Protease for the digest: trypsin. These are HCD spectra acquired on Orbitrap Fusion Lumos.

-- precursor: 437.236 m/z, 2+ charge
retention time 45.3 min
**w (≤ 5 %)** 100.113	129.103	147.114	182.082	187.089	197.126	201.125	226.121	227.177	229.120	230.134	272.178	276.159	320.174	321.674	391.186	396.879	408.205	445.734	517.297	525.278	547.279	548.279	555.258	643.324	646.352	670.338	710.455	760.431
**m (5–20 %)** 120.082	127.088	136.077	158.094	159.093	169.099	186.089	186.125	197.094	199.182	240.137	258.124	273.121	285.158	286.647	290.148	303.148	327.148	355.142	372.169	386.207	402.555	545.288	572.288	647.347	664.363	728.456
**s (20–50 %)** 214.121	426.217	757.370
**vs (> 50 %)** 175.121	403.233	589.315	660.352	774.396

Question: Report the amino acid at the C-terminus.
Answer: Arginine, i.e. R.

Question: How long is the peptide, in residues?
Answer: It has 7 residues.

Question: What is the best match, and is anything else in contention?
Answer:
1. VNAWLDR (very high)

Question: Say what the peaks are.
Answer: 175.121 y1, 290.148 y2, 403.233 y3, 589.315 y4, 660.352 y5, 774.396 y6, 214.121 b2, 285.158 b3, 158.094 y1-NH3, 273.121 y2-NH3, 386.207 y3-NH3, 572.288 y4-NH3, 286.647 y4-NH3^2, 643.324 y5-NH3, 321.674 y5-H2O^2, 757.370 y6-NH3, 197.094 b2-NH3, 186.125 a2, 186.089 internal NA, 201.125 internal LD-CO, 229.120 internal LD, 258.124 internal AW, 372.169 internal NAW, 159.093 immonium W